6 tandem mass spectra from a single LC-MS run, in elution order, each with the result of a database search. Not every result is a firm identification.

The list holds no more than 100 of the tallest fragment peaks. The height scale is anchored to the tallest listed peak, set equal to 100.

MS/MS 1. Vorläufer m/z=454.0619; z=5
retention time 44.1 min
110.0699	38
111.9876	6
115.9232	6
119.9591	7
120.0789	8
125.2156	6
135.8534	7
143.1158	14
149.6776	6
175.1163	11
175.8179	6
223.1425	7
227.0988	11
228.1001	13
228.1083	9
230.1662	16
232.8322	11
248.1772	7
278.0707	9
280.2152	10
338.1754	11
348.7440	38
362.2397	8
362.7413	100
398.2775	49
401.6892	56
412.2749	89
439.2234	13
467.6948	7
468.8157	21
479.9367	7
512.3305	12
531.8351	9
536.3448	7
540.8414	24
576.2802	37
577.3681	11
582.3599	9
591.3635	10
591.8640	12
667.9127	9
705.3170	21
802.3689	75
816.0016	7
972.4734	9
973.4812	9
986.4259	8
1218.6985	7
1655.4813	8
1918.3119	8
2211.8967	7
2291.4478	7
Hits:
- [TMT6plex]-K[TMT6plex]HVLSGTLGIPEHTYR 99%
Modified residues: a TMT 6/10/11-plex tag on the N-terminus and a TMT 6/10/11-plex tag on K1; Bonds covered: 13 of 15
Labelled peaks: imm(H) = 110.0699, y1 = 175.1163, int. PE = 227.0988, intact tag = 230.1662, y2 = 338.1754, b2++ = 362.7413, y6++ = 401.6892, b3++ = 412.2749, y3 = 439.2234, b4++ = 468.8157, b5++ = 512.3305, b6-H2O++ = 531.8351, b6++ = 540.8414, y4 = 576.2802, b7-H2O++ = 582.3599, b7++ = 591.3635, b7++ M+1 = 591.8640, y5 = 705.3170, y6 = 802.3689, y8 = 972.4734, y8 M+1 = 973.4812

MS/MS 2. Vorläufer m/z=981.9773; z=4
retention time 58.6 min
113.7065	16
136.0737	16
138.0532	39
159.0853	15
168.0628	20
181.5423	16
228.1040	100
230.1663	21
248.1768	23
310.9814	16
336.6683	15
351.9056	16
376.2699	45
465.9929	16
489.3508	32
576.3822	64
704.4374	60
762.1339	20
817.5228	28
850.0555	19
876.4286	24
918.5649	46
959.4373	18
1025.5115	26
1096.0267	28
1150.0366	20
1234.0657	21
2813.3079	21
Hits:
- [TMT6plex]-RM[Oxidation]YEQQRDNLAQQSFNM[Oxidation]EQANYTIQSLK[TMT6plex] 60%
Labelled peaks: imm(Y) = 136.0737, intact tag = 230.1663, y1 = 376.2699, y2 = 489.3508, y3 = 576.3822, y4 = 704.4374, y5 = 817.5228, y6 = 918.5649

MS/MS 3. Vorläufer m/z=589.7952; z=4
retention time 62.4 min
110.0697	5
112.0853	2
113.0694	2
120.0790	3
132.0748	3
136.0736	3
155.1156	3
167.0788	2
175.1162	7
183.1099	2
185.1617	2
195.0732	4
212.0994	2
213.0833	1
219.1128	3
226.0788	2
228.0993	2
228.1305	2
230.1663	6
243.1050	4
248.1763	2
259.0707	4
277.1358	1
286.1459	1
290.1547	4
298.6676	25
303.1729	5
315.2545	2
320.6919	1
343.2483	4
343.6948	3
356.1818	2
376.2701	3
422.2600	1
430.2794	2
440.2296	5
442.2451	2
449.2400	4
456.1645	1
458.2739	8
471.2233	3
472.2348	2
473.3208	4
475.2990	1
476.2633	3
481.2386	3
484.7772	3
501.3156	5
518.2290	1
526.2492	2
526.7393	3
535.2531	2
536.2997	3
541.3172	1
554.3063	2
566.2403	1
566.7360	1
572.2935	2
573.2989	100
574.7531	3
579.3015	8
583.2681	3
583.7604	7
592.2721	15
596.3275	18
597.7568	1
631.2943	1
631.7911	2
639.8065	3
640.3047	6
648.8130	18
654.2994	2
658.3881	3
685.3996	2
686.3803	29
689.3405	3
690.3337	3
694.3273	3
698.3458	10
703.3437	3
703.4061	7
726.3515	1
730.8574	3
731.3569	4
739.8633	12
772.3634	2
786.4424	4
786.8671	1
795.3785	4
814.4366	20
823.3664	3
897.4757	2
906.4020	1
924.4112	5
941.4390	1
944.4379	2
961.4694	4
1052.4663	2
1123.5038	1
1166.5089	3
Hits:
- [TMT6plex]-IDDLQM[Oxidation]VLNQTEDHRQR 99%
Modified residues: a TMT 6/10/11-plex tag on the N-terminus and oxidation on M6; Bonds covered: 14 of 16
Labelled peaks: imm(H) = 110.0697, imm(R-NH3) = 112.0853, y1 = 175.1162, int. LN = 228.1305, intact tag = 230.1663, int. NQ = 243.1050, y2-NH3 = 286.1459, y4-NH3++ = 290.1547, y4++ = 298.6676, y2 = 303.1729, a1 = 315.2545, b1 = 343.2483, y5++ = 356.1818, a2 = 430.2794, y3-NH3 = 442.2451, b2 = 458.2739, y7++ = 471.2233, y8-H2O++ = 526.2492, y8-NH3++ = 526.7393, y8++ = 535.2531, b3 = 573.2989, y4-NH3 = 579.3015, y9-H2O++ = 583.2681, y9-NH3++ = 583.7604, y9++ = 592.2721, y4 = 596.3275, y10-H2O++ = 639.8065, y10-NH3++ = 640.3047, y10++ = 648.8130, a4 = 658.3881, b4 = 686.3803, y11-H2O++ = 689.3405, y5-NH3 = 694.3273, y11++ = 698.3458, a5 = 786.4424, b5 = 814.4366, y6-NH3 = 823.3664, b6-CH4SO = 897.4757, y7-NH3 = 924.4112, y7 = 941.4390, b6-NH3 = 944.4379, b6 = 961.4694, y8-NH3 = 1052.4663, y9-NH3 = 1166.5089

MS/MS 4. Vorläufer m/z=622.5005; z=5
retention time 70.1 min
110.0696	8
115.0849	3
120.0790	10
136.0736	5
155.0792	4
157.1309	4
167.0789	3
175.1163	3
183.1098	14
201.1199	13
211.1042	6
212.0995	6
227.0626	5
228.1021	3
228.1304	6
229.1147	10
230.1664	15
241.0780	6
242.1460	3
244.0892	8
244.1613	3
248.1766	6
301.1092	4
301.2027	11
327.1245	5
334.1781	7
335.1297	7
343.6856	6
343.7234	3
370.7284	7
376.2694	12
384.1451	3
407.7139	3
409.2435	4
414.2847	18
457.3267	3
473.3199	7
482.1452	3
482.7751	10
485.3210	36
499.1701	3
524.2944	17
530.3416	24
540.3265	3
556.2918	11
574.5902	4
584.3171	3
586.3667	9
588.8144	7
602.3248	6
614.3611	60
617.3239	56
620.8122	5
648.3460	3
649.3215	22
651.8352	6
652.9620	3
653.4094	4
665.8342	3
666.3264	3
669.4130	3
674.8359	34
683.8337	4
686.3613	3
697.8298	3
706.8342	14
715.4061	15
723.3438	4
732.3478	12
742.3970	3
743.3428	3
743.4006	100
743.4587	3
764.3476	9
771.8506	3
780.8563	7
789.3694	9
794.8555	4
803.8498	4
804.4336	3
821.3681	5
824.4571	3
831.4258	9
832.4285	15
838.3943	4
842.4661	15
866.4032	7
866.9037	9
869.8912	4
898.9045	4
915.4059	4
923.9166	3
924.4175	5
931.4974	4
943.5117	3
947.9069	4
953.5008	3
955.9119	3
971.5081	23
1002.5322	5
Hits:
- [TMT6plex]-ALAEEVEVQDGPNDDGEM[Oxidation]FMRPGK[TMT6plex] 90%
- [TMT6plex]-ALAEEVEVQDGPNDDGEMFM[Oxidation]RPGK[TMT6plex] 5%
Same sequence; the site is what is uncertain.
Modified residues: a TMT 6/10/11-plex tag on the N-terminus, oxidation on M18 and a TMT 6/10/11-plex tag on K24; Bonds covered: 20 of 23
Labelled peaks, assuming the first: imm(F) = 120.0790, int. GP = 155.0792, int. EV-CO = 201.1199, int. EV-H2O = 211.1042, int. PN = 212.0995, int. VQ = 228.1304, int. EV = 229.1147, intact tag = 230.1664, int. QD = 244.0892, int. QDG = 301.1092, b1 = 301.2027, int. PND = 327.1245, y4++ = 343.7234, y1 = 376.2694, int. DGPN = 384.1451, y5++ = 409.2435, b2 = 414.2847, a3 = 457.3267, y6++ = 482.7751, b3 = 485.3210, int. PNDDG = 499.1701, y7-CH4SO++ = 524.2944, y3 = 530.3416, y7++ = 556.2918, a4 = 586.3667, y8-CH4SO++ = 588.8144, b4 = 614.3611, y9-CH4SO++ = 617.3239, y8++ = 620.8122, y9++ = 649.3215, y4-NH3 = 669.4130, y10-CH4SO++ = 674.8359, y10-H2O++ = 697.8298, y10++ = 706.8342, a5 = 715.4061, y11-CH4SO++ = 732.3478, b5 = 743.4006, y11++ = 764.3476, y12-CH4SO++ = 789.3694, y12++ = 821.3681, b6-H2O = 824.4571, b6 = 842.4661, y13++ = 869.8912, y15-CH4SO++ = 923.9166, y15-CH4SO++ M+1 = 924.4175, a7 = 943.5117, b7-H2O = 953.5008, y15++ = 955.9119, b7 = 971.5081

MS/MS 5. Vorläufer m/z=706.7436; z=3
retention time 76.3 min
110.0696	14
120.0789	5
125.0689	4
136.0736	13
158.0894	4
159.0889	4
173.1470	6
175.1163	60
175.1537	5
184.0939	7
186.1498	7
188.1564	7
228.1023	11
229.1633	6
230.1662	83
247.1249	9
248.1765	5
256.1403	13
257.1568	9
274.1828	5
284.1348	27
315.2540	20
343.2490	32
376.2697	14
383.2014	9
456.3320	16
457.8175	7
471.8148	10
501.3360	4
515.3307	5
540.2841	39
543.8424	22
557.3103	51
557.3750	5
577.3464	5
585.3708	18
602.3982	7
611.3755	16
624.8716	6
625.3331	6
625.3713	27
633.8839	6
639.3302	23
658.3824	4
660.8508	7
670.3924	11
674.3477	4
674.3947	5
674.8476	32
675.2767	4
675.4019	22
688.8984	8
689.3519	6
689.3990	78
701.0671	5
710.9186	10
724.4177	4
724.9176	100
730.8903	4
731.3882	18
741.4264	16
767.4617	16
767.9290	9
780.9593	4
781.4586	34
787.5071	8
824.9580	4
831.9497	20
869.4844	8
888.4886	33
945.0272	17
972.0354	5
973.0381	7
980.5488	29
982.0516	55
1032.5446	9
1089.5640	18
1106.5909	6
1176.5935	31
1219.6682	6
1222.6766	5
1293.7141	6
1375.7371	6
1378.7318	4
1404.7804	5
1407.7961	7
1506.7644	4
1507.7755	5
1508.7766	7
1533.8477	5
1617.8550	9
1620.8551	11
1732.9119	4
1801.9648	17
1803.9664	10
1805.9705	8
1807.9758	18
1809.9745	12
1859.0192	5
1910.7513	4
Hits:
- [TMT6plex]-IIEK[TMT6plex]SGYQALPWVR 99%
Modified residues: a TMT 6/10/11-plex tag on the N-terminus and a TMT 6/10/11-plex tag on K4; Bonds covered: 12 of 13
Labelled peaks: imm(Y) = 136.0736, y1-NH3 = 158.0894, imm(W) = 159.0889, y1 = 175.1163, intact tag = 230.1662, int. PW-CO = 256.1403, y2-NH3 = 257.1568, y2 = 274.1828, int. PW = 284.1348, a1 = 315.2540, b1 = 343.2490, int. PWV = 383.2014, b2 = 456.3320, b4++ = 471.8148, b5++ = 515.3307, y4-NH3 = 540.2841, b6++ = 543.8424, y4 = 557.3103, a3 = 557.3750, b3 = 585.3708, b7++ = 625.3713, y5 = 670.3924, b8++ = 689.3990, p-NH3+++ = 701.0671, b9++ = 724.9176, y6 = 741.4264, b10++ = 781.4586, y12++ = 831.9497, y7 = 869.4844, y13++ = 888.4886, y8 = 1032.5446, y9 = 1089.5640, y10 = 1176.5935, y11 = 1533.8477

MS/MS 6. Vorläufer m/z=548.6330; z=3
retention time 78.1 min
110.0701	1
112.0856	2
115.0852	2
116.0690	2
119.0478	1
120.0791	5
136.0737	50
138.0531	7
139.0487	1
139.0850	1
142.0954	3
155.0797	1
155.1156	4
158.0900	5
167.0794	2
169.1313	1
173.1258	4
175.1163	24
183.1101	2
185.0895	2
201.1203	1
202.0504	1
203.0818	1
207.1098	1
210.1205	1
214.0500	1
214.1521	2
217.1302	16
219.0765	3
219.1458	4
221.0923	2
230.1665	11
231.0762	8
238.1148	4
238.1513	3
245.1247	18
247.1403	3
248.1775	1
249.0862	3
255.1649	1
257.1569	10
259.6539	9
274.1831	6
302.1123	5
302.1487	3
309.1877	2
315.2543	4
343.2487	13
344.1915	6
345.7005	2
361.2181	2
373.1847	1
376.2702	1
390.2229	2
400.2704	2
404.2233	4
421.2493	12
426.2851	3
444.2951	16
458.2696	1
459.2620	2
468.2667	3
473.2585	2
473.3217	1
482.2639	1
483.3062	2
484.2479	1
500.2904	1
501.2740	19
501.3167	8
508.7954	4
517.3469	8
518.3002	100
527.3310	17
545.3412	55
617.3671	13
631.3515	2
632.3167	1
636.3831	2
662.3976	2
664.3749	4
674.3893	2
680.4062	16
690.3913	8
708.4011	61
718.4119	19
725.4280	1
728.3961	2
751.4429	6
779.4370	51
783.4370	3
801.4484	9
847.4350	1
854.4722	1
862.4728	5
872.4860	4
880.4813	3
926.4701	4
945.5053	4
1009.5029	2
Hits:
- [TMT6plex]-LTTYAM[Oxidation]TVPFVR 99%
Modified residues: a TMT 6/10/11-plex tag on the N-terminus and oxidation on M6; Bonds covered: 11 of 11
Labelled peaks: imm(R-NH3) = 112.0856, imm(F) = 120.0791, imm(Y) = 136.0737, y1-NH3 = 158.0900, int. TV-CO = 173.1258, y1 = 175.1163, int. TV-H2O = 183.1101, int. TV = 201.1203, int. PF-CO = 217.1302, int. AM[Oxidation] = 219.0765, int. FV-CO = 219.1458, int. M[Oxidation]T-CO = 221.0923, intact tag = 230.1665, int. M[Oxidation]T-H2O = 231.0762, int. PF = 245.1247, int. FV = 247.1403, int. M[Oxidation]T = 249.0862, y2-NH3 = 257.1569, y4++ = 259.6539, y2 = 274.1831, y5++ = 309.1877, a1 = 315.2543, b1 = 343.2487, int. VPF = 344.1915, y3-NH3 = 404.2233, y3 = 421.2493, b2-H2O = 426.2851, b2 = 444.2951, y4-H2O = 500.2904, y4-NH3 = 501.2740, a3 = 517.3469, y4 = 518.3002, b3-H2O = 527.3310, b3 = 545.3412, y5 = 617.3671, a4 = 680.4062, b4-H2O = 690.3913, b4 = 708.4011, y6 = 718.4119, a5 = 751.4429, b5 = 779.4370, y7-CH4SO = 801.4484, y7-H2O = 847.4350, b6-CH4SO = 862.4728, y8-CH4SO = 872.4860, b6 = 926.4701, b7-H2O = 1009.5029

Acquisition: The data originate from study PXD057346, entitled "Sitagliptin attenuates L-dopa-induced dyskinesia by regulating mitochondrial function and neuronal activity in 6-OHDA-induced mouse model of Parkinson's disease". Taxon: Mus musculus. The sample: run type: fraction series; material: striatum; mixed conditions: vehicle + L-dopa and sitagliptin + L-dopa; fraction: fraction 05. Protein digestion was performed with trypsin. The peptide ions were fragmented by HCD; the mass spectrometer was Orbitrap Exploris 240.